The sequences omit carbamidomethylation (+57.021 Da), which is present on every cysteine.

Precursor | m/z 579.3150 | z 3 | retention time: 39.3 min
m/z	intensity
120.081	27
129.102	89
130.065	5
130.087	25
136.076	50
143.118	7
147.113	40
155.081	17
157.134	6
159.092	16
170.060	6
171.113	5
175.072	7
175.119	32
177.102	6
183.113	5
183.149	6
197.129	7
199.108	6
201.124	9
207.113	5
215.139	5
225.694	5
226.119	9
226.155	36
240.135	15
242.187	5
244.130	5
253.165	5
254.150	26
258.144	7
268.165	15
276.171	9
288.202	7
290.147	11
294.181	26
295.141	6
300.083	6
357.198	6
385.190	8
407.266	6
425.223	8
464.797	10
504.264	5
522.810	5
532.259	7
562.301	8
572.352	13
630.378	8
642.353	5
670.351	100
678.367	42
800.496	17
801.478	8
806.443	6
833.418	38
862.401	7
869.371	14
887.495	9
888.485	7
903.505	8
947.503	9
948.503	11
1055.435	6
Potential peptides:
- IRDVADYPKPGVMFK: 90%
Modified residues: none | Calculated monoisotopic mass: 1734.9127 Da | Matched intensity: 54% | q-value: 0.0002 | Observed mass: 1734.923 Da
Ions assigned: 120.081 is immonium F; 129.102 is y1-18; 130.087 is y1-17; 136.076 is immonium Y; 147.113 is y1; 253.165 is b2-17; 254.150 is int PGV; 276.171 is y2-18; 294.181 is y2; 385.190 is int PGVM; 425.223 is y3; 532.259 is int PGVMF; 642.353 is a6; 670.351 is b6; 678.367 is y6; 833.418 is b7; 903.505 is y8

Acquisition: Sample from Streptomyces peucetius subsp. caesius. For digestion, trypsin was used. Fragment spectra were generated by HCD and measured on Q Exactive HF.